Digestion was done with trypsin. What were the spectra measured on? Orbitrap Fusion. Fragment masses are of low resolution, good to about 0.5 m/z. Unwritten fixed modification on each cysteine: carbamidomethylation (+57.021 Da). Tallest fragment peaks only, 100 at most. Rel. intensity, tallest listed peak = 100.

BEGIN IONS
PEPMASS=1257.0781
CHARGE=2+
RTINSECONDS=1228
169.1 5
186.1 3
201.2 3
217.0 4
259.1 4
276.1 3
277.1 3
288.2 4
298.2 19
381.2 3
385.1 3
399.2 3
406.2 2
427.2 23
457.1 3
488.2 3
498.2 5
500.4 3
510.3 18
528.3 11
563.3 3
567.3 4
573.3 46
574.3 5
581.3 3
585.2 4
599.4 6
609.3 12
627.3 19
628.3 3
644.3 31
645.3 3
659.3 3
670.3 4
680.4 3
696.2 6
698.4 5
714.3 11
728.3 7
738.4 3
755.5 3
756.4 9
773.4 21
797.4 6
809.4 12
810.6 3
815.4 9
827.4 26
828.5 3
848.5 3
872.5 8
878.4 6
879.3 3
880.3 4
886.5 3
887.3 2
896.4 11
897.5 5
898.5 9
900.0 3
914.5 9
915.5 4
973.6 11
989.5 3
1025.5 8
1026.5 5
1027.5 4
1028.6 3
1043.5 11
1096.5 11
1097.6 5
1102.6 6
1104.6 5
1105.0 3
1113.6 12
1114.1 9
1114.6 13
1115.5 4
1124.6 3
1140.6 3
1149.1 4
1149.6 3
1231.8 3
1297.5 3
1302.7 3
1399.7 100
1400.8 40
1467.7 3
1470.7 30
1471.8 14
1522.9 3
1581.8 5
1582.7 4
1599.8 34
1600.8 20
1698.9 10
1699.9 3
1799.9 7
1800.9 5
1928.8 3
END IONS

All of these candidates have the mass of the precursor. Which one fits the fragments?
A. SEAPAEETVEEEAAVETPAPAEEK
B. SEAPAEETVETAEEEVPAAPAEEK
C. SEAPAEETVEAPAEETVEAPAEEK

SEAPAEETVEAPAEETVEAPAEEK, choice C. b and y ion matches: 19 for A, 19 for B and 27 for C.

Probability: 99%
Fragment ions: y2 at 276.1, y5 at 573.3, y6 at 644.3, y7 at 773.4, y8 at 872.5, y9 at 973.6, y10 at 1102.6, y11 at 1231.8, y12 at 1302.7, y13 at 1399.7, y14 at 1470.7, y15 at 1599.8, y16 at 1698.9, y17 at 1799.9, y21^2+ at 1113.6, y22^2+ at 1149.1, b2 at 217.0, b3 at 288.2, b4 at 385.1, b6 at 585.2, b7 at 714.3, b8 at 815.4, b9 at 914.5, b10 at 1043.5, b11 at 1114.6, y2-NH3 at 259.1, y6-NH3 at 627.3, y7-H2O at 755.5, y7-NH3 at 756.4, y15-H2O at 1581.8, b6-H2O at 567.3, b7-H2O at 696.2, b8-H2O at 797.4, b9-H2O at 896.4, b10-H2O at 1025.5, b11-H2O at 1096.5, a9 at 886.5, y5 isotope at 574.3, y6-NH3 isotope at 628.3, y6 isotope at 645.3, b9 isotope at 915.5, b11-H2O isotope at 1097.6, b11 isotope at 1115.5, y13 isotope at 1400.8, y14 isotope at 1471.8, y15 isotope at 1600.8, y16 isotope at 1699.9, y17 isotope at 1800.9